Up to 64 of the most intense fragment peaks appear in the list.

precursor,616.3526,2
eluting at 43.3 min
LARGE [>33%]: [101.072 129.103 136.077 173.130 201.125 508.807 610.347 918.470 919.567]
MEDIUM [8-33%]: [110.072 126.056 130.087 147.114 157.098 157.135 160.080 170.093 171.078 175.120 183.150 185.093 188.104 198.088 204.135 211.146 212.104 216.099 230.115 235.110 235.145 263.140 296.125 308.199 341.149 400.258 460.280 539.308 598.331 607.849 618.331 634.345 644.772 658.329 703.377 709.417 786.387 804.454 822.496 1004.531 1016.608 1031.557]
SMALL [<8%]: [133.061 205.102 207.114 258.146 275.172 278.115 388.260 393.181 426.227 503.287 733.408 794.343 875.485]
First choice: QSPPLVALHNR
Match probability: 99%
Alternative assignments: none in contention
PTMs: none
Mass error: +6.0 ppm
Backbone bonds with an ion: 8 of 10
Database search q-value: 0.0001
Taxon: Candida albicans
Precursor neutral mass: 1230.691 Da
Residues the ladder does not order: Q1-S2, H9-N10
Explained peaks:
y(9)^2+ 508.807
a(1) 101.072
y(5) 610.347
y(9) 1016.608
y(6) 709.417
y(8)^2+ 460.280
b(2)-H2O 198.088
imm(H) 110.072
b(3)-NH3 296.125
y(7) 822.496
y(1) 175.120
b(2) 216.099
a(2) 188.104
y(4) 539.308
internal-PPL 308.199
b(4)-NH3 393.181
y(3) 426.227

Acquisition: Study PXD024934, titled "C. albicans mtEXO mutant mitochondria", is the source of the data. The sample was taken from Candida albicans. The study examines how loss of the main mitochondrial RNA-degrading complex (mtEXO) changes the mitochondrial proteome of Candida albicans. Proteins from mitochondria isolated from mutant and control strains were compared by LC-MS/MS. Experimental condition: material: isolated mitochondria; extract: FASP trypsin digest. Protease for the digest: trypsin. Acquired on LTQ Orbitrap Elite with HCD.